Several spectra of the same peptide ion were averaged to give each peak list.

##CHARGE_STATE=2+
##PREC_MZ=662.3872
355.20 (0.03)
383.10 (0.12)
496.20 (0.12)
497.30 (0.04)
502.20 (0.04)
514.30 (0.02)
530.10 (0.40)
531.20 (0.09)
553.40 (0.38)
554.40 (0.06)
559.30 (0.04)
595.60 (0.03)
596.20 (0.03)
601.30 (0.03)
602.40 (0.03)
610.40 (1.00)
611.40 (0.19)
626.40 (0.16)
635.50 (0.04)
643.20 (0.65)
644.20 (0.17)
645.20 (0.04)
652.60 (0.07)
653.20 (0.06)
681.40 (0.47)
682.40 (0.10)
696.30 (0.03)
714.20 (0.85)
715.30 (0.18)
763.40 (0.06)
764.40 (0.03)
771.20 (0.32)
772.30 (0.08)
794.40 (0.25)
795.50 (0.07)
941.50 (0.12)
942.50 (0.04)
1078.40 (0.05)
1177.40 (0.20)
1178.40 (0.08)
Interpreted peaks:
553.40: y5+
610.40: y6+ +G
681.40: y7+ +A
794.40: y8+ +L
941.50: y9+ +F
383.10: b4+
530.10: b5+ +F
643.20: b6+ +L
714.20: b7+ +A
771.20: b8+ +G
1078.40: b11+ +PPL
1177.40: b12+ +V
626.40: b6-NH3+
696.30: b7-H2O+
355.20: a4+
502.20: a5+
653.20: precursor-H2O++
531.20: b5+ isotope
554.40: y5+ isotope
611.40: y6+ isotope
644.20: b6+ isotope
682.40: y7+ isotope
715.30: b7+ isotope
772.30: b8+ isotope
795.50: y8+ isotope
942.50: y9+ isotope
1178.40: b12+ isotope
Candidate peptides: {"Q[Gln->pyro-Glu]GTIFLAGPPLVK": "99%"}
Mods: cyclisation to pyroglutamate on Q1
Molecular formula: C64H102N14O16
Theoretical neutral mass: 1322.7598 Da
Bonds covered: 7 of 12
Source protein: Methylcrotonoyl-CoA carboxylase beta chain, mitochondrial (Mccc2, Q5XIT9)

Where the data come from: In terms of species, the sample is from Rattus norvegicus. Method used for fragmentation: CID. Expect fragment mass errors of up to 0.5 m/z.